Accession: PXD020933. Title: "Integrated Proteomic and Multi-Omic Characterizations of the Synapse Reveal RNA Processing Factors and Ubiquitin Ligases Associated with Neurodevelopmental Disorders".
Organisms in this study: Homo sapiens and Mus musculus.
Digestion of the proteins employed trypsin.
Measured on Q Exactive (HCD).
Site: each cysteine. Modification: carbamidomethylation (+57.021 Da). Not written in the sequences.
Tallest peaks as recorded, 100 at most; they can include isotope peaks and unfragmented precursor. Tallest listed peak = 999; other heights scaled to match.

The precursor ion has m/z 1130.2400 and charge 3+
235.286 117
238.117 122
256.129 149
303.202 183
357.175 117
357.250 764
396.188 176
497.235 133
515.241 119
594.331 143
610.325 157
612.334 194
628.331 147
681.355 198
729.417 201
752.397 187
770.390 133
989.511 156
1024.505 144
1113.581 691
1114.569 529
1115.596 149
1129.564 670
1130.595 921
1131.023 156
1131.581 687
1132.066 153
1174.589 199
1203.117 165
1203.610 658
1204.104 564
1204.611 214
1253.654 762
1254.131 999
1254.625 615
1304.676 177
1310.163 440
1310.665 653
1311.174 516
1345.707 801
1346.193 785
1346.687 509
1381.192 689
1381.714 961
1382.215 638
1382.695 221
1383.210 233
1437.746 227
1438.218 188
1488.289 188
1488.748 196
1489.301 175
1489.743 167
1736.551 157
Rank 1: ASPSATLAALTGSTISNTLKEDQAANTSCGLPLK (strong, 90%)
Calculated mass: 3387.7192 Da
Precursor mass error: -6.2 ppm
Cleavages seen: 10 of 33
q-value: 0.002
Measured neutral mass: 3387.698 Da
Residues the ladder does not order: A1-P3, S4-A5, L10-T11, S13-A25, N26-L31, P32-K34
Fragment assignments: y3 (357.250); y9 (989.511); y22++ (1174.589); y23++ (1203.117); y25++ (1310.163); y26++ (1345.707); y27++ (1381.192); y28++ (1437.746); y29++ (1488.289); b3 (256.129); b6 (515.241); b7 (628.331); b9 (770.390); y11-H2O (1113.581); y11-NH3 (1114.569); b3-H2O (238.117); b5-H2O (396.188); b6-H2O (497.235); b7-H2O (610.325); b8-H2O (681.355); b9-H2O (752.397); int(PSAT) (357.175); y25++ 13C (1310.665); y25++ 13C2 (1311.174)